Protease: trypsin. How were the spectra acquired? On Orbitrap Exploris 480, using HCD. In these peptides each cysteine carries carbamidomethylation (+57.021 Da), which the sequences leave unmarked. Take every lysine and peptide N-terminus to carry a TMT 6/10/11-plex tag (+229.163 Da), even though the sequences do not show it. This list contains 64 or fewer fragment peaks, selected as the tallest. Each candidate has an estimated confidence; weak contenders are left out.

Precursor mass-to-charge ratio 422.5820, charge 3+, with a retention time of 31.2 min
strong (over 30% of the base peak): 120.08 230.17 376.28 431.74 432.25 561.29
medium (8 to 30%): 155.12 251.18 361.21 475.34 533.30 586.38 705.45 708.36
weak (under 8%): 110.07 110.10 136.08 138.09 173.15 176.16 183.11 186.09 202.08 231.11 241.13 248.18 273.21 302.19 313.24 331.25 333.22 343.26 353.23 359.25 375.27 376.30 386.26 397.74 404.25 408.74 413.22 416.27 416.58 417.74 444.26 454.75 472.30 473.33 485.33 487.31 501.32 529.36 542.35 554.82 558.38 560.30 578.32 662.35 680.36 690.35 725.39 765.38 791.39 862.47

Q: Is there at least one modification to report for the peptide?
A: Yes, it bears dehydration on T5.

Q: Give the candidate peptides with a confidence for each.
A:
1) MAEFT[-18.0106]VK (confidence 0.90)

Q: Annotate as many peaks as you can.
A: 120.08 is Imm-F, 155.12 is internal T[-18.0106]V-CO, 183.11 is internal T[-18.0106]V, 230.17 is cleaved tag, 231.11 is internal FT[-18.0106], 333.22 is a1, 353.23 is y4 2+, 359.25 is y1-NH3, 361.21 is b1, 376.28 is y1, 404.25 is a2, 416.58 is precursor-H2O 3+, 432.25 is b2, 444.26 is y6-H2O 2+, 475.34 is y2, 533.30 is a3, 558.38 is y3, 561.29 is b3, 680.36 is a4, 690.35 is b4-H2O, 705.45 is y4, 708.36 is b4, 791.39 is b5

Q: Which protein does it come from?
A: NADP-dependent malic enzyme (EG352_18195, A0AAD0YXY6, Chryseobacterium indologenes), residues 618 to 624 (other genes whose proteins hold it: 4).

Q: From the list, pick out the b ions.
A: b1, b2, b3, b4 and b5.

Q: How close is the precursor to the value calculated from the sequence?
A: Theoretical m/z 422.5825; mass error -1.1 ppm.

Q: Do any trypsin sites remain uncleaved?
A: No, none.